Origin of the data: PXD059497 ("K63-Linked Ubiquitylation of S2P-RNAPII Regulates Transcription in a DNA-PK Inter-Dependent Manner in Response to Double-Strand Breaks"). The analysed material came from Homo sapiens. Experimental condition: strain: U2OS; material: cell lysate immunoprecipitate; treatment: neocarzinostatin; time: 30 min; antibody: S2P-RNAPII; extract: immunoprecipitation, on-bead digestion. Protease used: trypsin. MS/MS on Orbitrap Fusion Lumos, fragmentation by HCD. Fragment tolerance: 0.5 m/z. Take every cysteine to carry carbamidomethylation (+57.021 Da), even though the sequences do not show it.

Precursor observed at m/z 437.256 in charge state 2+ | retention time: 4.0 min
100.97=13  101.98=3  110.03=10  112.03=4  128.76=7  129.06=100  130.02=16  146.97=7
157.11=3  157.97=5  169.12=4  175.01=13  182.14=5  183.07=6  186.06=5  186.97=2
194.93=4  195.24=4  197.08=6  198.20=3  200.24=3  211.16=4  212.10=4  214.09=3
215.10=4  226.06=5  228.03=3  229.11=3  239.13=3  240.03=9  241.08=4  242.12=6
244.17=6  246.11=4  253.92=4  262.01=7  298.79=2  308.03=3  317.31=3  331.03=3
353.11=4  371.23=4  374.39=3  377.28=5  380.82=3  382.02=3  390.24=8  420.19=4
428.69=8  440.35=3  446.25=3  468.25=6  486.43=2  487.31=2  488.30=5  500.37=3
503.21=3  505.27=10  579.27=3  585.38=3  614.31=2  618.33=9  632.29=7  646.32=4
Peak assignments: nothing assigned
Proposed peptides: no confident match
Measured neutral mass: 872.497 Da